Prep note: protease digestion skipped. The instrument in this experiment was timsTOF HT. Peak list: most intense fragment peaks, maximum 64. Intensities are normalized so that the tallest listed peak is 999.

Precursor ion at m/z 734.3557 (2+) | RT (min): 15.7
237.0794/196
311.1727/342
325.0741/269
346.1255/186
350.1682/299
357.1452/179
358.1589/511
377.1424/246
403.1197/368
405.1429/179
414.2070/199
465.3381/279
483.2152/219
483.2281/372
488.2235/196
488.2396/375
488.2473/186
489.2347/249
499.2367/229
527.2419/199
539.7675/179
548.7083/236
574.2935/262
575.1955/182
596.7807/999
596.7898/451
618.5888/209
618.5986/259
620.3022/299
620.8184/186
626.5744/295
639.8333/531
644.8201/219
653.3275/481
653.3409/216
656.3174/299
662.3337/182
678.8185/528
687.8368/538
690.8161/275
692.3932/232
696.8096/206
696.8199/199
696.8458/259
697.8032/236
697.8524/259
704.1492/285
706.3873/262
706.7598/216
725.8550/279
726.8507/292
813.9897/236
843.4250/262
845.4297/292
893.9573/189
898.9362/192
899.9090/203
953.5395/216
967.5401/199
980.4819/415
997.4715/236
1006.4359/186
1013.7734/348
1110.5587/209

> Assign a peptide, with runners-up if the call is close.
LDELSERHPDLSG (99%)

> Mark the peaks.
358.1589 b3, 488.2396 y5, 499.2367 y9^2+, 596.7807 b10^2+, 620.3022 y11^2+, 644.8201 b11-NH3^2+, 653.3275 b11^2+, 687.8368 b12-H2O^2+, 696.8458 b12^2+, 725.8550 prec-NH3^2+, 843.4250 b7, 980.4819 b8, 997.4715 y9, 1110.5587 y10

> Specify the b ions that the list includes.
b3, b7, b8, b10, b11 and b12.

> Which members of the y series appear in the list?
y5, y9, y10 and y11.

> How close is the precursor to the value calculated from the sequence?
Computed m/z 734.3573, giving -2.2 ppm error.

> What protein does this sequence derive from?
Fibrinogen alpha chain (Fga, E9PV24), residues 454 to 466 (other genes whose proteins hold it: 1).